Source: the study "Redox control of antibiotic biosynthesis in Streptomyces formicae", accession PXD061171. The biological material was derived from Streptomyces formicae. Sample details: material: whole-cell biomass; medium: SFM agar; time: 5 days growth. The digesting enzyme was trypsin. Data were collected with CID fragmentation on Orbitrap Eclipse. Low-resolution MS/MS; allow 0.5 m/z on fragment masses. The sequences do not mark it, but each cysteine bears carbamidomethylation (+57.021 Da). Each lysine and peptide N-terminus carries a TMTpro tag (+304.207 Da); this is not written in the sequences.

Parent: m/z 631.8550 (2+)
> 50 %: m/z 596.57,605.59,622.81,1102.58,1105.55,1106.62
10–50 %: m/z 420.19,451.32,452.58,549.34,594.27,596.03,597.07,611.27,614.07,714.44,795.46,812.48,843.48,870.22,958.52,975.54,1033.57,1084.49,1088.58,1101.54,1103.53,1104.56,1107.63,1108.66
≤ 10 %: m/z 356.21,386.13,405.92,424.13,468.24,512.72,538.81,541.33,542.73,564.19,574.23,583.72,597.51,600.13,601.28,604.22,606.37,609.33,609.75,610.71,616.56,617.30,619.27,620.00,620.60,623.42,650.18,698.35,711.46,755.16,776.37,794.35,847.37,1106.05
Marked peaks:
b1	420.19
b2	549.34
b3	606.37
p-H2O^2	622.81
y8	714.44
b5	776.37
y9	843.48
b6	847.37
b8	975.54
b9	1088.58
Match: DEGGLAGALR
Conf.: firm, 99%
Chemical formula: C47[13C]7H92N14[15N]2O18
Calculated monoisotopic mass: 1261.6951 Da
Mass error: +0.3 ppm
Cleavages seen: 7 of 9
Protein match: D-inositol 3-phosphate glycosyltransferase (KY5_5286, A0A291QFP8)
Location: 137-146
Organism: Streptomyces formicae
Order not shown by the fragments: G4-L5, G7-A8